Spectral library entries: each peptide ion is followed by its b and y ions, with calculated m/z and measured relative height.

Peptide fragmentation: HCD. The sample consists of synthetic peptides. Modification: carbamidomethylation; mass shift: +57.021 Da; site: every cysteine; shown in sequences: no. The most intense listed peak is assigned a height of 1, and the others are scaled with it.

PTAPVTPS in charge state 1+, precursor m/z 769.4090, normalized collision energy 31
199.1077: I = 0.17 "b2",
203.1026: I = 0.70 "y2",
270.1448: I = 0.66 "b3",
304.1503: I = 0.80 "y3",
367.1976: I = 0.21 "b4",
466.2660: I = 0.58 "b5",
500.2715: I = 1.00 "y5",
567.3137: I = 0.80 "b6",
571.3086: I = 0.19 "y6",
664.3665: I = 0.08 "b7"

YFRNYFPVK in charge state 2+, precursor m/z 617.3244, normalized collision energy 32
147.1128: I = 0.59 "y1",
246.1812: I = 0.07 "y2",
311.1390: I = 0.02 "b2",
343.2340: I = 0.51 "y3",
372.6768: I = 0.05 "b5++",
446.2110: I = 0.11 "b6++",
467.2401: I = 0.05 "b3",
490.3024: I = 0.05 "y4",
494.7374: I = 0.15 "b7++",
535.7927: I = 0.02 "y8++",
581.2831: I = 0.08 "b4",
744.3464: I = 0.26 "b5",
767.4086: I = 0.02 "y6",
891.4148: I = 1.00 "b6",
923.5098: I = 0.02 "y7",
988.4676: I = 0.03 "b7",
1070.5781: I = 0.02 "y8",
1087.5360: I = 0.29 "b8"

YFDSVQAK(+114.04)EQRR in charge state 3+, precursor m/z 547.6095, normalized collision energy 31
175.1190: I = 0.03 "y1",
311.1390: I = 0.04 "b2",
426.1660: I = 0.02 "b3",
451.2518: I = 0.02 "y6++",
515.2811: I = 0.06 "y7++",
564.8152: I = 0.05 "y8++",
608.3312: I = 0.26 "y9++",
665.8447: I = 1.00 "y10++",
739.3790: I = 0.49 "y11++"

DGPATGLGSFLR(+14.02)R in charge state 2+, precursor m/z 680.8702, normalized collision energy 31
175.1190: I = 0.04 "y1",
270.1085: I = 0.02 "b3",
341.1456: I = 0.01 "b4",
510.8011: I = 0.01 "y9++",
594.8460: I = 0.04 "y11++",
623.3568: I = 1.00 "y12++",
749.4417: I = 0.01 "y6",
919.5472: I = 0.02 "y8",
1186.6215: I = 0.02 "b12"

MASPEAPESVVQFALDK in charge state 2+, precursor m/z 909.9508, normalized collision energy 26
147.1128: I = 0.02 "y1",
203.0849: I = 0.03 "b2",
262.1397: I = 0.03 "y2",
290.1169: I = 0.06 "b3",
375.2238: I = 0.03 "y3",
446.2609: I = 0.04 "y4",
516.2123: I = 0.06 "b5",
587.2494: I = 0.21 "b6",
593.3293: I = 0.04 "y5",
616.8297: I = 0.06 "y11++",
652.3483: I = 0.08 "y12++",
721.3879: I = 0.06 "y6",
765.3959: I = 1.00 "y14++",
808.9119: I = 0.36 "y15++",
820.4564: I = 0.06 "y7",
919.5247: I = 0.03 "y8",
999.4452: I = 0.01 "b10",
1006.5568: I = 0.04 "y9",
1098.5135: I = 0.01 "b11",
1135.5994: I = 0.03 "y10",
1232.6521: I = 0.90 "y11",
1303.6892: I = 0.14 "y12",
1432.7318: I = 0.04 "y13",
1529.7845: I = 0.08 "y14",
1616.8167: I = 0.02 "y15"

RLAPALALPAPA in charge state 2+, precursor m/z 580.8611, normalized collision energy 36
187.1077: I = 1.00 "y2",
258.1448: I = 0.04 "y3",
311.7054: I = 0.01 "b6++",
347.2239: I = 0.03 "b7++",
355.1976: I = 0.06 "y4",
509.3195: I = 0.04 "b5",
622.4035: I = 0.11 "b6",
693.4406: I = 0.32 "b7",
806.5247: I = 0.41 "b8",
903.5775: I = 0.02 "b9",
974.6146: I = 0.27 "b10"

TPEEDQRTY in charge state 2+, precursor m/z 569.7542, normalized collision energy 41
182.0812: I = 0.10 "y1",
199.1077: I = 0.50 "b2",
283.1288: I = 0.07 "y2",
328.1503: I = 0.04 "b3",
439.2299: I = 0.07 "y3",
567.2885: I = 1.00 "y4",
682.3155: I = 0.19 "y5",
811.3581: I = 0.46 "y6",
940.4007: I = 0.71 "y7",
1037.4534: I = 0.10 "y8"

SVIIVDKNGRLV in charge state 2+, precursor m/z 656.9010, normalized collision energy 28
187.1077: I = 0.38 "b2",
300.1918: I = 0.82 "b3",
401.2325: I = 0.03 "y7++",
413.2758: I = 0.36 "b4",
444.2929: I = 0.08 "y4",
450.7667: I = 0.17 "y8++",
507.3087: I = 0.54 "y9++",
512.3442: I = 0.07 "b5",
541.8195: I = 0.16 "b10++",
558.3358: I = 0.22 "y5",
563.8508: I = 0.86 "y10++",
598.3615: I = 0.06 "b11++",
613.3850: I = 0.04 "y11++",
627.3712: I = 0.03 "b6",
686.4308: I = 0.39 "y6",
801.4577: I = 0.82 "y7",
869.5091: I = 0.03 "b8",
900.5261: I = 1.00 "y8",
1013.6102: I = 0.63 "y9",
1126.6942: I = 0.22 "y10"

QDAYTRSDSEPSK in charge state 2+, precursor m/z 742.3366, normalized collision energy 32
147.1128: I = 0.20 "y1",
234.1448: I = 0.13 "y2",
244.0928: I = 0.11 "b2",
315.1299: I = 0.08 "b3",
331.1976: I = 1.00 "y3",
478.1932: I = 0.01 "b4",
547.2722: I = 0.24 "y5",
577.2415: I = 0.03 "b10++",
620.7938: I = 0.43 "y11++",
625.7678: I = 0.01 "b11++",
662.2991: I = 0.01 "y6",
669.2839: I = 0.03 "b12++",
678.3073: I = 0.07 "y12++",
749.3312: I = 0.03 "y7",
822.3741: I = 0.02 "b7",
905.4323: I = 0.02 "y8",
937.4010: I = 0.27 "b8",
1006.4800: I = 0.08 "y9",
1024.4330: I = 0.06 "b9",
1153.4756: I = 0.65 "b10",
1169.5433: I = 0.07 "y10",
1240.5804: I = 0.08 "y11",
1337.5604: I = 0.08 "b12",
1355.6074: I = 0.07 "y12"

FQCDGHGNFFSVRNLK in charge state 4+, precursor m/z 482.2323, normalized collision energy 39
147.1128: I = 0.29 "y1",
260.1969: I = 0.06 "y2",
276.1343: I = 0.17 "b2",
358.7243: I = 0.04 "y6++",
374.2398: I = 0.06 "y3",
432.2585: I = 0.07 "y7++",
436.1649: I = 0.08 "b3",
440.2387: I = 0.09 "y11+++",
505.7927: I = 0.04 "y8++",
530.3409: I = 0.13 "y4",
550.9317: I = 0.03 "y14+++",
591.3250: I = 0.14 "y10++",
629.4093: I = 0.20 "y5",
659.8544: I = 0.09 "y11++",
688.3651: I = 0.03 "y12++",
716.4413: I = 1.00 "y6",
745.8786: I = 0.02 "y13++",
863.5098: I = 0.45 "y7",
1010.5782: I = 0.10 "y8",
1124.6211: I = 0.06 "y9",
1181.6426: I = 0.13 "y10"

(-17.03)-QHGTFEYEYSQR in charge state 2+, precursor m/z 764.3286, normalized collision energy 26
175.1190: I = 0.14 "y1",
249.0982: I = 0.98 "b2",
303.1775: I = 0.08 "y2",
306.1197: I = 0.44 "b3",
390.2096: I = 0.38 "y3",
407.1674: I = 0.76 "b4",
553.2729: I = 0.52 "y4",
554.2358: I = 0.30 "b5",
682.3155: I = 0.54 "y5",
683.2784: I = 0.66 "b6",
708.8126: I = 0.05 "y11++",
845.3788: I = 1.00 "y6",
974.4214: I = 0.94 "y7",
975.3843: I = 0.50 "b8",
1121.4899: I = 0.90 "y8",
1138.4476: I = 0.12 "b9",
1222.5375: I = 0.27 "y9",
1279.5590: I = 0.70 "y10",
1353.5382: I = 0.03 "b11"

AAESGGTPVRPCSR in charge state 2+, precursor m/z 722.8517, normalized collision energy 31
143.0815: I = 0.16 "b2",
175.1190: I = 0.20 "y1",
272.1241: I = 0.13 "b3",
359.1561: I = 0.06 "b4",
436.2320: I = 0.11 "y7++",
519.2344: I = 0.51 "y4",
543.7773: I = 0.14 "y10++",
574.2467: I = 0.08 "b7",
587.2933: I = 1.00 "y11++",
651.8146: I = 0.13 "y12++",
1270.5845: I = 0.09 "b13"

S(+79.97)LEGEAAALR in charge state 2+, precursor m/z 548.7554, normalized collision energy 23
175.1190: I = 0.10 "y1",
281.0897: I = 0.18 "b2",
288.2030: I = 0.09 "y2",
359.2401: I = 0.17 "y3",
408.7141: I = 0.13 "y8++",
410.1323: I = 0.23 "b3",
430.2773: I = 0.26 "y4",
467.1537: I = 0.03 "b4",
501.3144: I = 0.46 "y5",
596.1964: I = 0.03 "b5",
630.3569: I = 0.17 "y6",
687.3784: I = 1.00 "y7",
816.4210: I = 0.42 "y8"

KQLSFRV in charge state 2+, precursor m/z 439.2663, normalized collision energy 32
118.0863: I = 0.03 "y1",
257.1608: I = 0.10 "b2",
274.1874: I = 0.03 "y2",
370.2449: I = 0.02 "b3",
380.7269: I = 0.02 "b6++",
421.2558: I = 0.06 "y3",
508.2878: I = 0.35 "y4",
604.3453: I = 0.03 "b5",
621.3719: I = 0.97 "y5",
749.4304: I = 1.00 "y6"